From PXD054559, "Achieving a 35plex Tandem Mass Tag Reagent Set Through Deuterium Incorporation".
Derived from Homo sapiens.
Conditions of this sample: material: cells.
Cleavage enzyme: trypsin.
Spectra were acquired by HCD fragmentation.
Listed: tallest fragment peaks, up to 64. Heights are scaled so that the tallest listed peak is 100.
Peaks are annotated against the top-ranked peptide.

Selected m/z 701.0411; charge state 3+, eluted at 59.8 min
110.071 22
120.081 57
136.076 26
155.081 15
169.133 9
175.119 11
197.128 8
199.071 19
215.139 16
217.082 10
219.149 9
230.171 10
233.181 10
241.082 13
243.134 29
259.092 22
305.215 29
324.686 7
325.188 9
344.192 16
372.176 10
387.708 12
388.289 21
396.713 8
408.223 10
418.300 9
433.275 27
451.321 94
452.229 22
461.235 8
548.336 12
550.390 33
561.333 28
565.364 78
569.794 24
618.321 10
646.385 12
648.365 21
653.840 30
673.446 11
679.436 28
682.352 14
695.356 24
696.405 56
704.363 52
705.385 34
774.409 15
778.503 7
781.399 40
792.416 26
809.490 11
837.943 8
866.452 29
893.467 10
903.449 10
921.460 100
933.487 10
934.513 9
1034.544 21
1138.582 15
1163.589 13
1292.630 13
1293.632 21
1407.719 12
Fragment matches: 451.321 [y1 +K(tmtpro)]; 565.364 [y2 +N]; 696.405 [y3 +M]; 809.490 [y4 +L]; 433.275 [b1 +(tmtpro)-Q]; 561.333 [b2 +Q]; 648.365 [b3 +S]; 705.385 [b4 +G]; 792.416 [b5 +S]; 921.460 [b6 +E]; 1034.544 [b7 +L]; 1163.589 [b8 +E]; 1292.630 [b9 +E]; 548.336 [y2-17]; 774.409 [b5-18]; 903.449 [b6-18]; 893.467 [a6]; 199.071 [SE-18 internal]; 215.139 [EL-28 internal]; 217.082 [SE internal]; 241.082 [EE-18 internal]; 243.134 [EL internal]; 259.092 [EE internal]; 372.176 [ELE internal]; 305.215 [cleaved tag]
Match: (tmtpro)-QQSGSELEELMNK(tmtpro)
Probability: 99%
Alternative assignments: -
Formula: C76[13C]14H151N19[15N]4O31S
Calculated mass: 2100.1018 Da
Error: -0.2 ppm
Matched intensity: 51%
Bonds covered: 12 of 12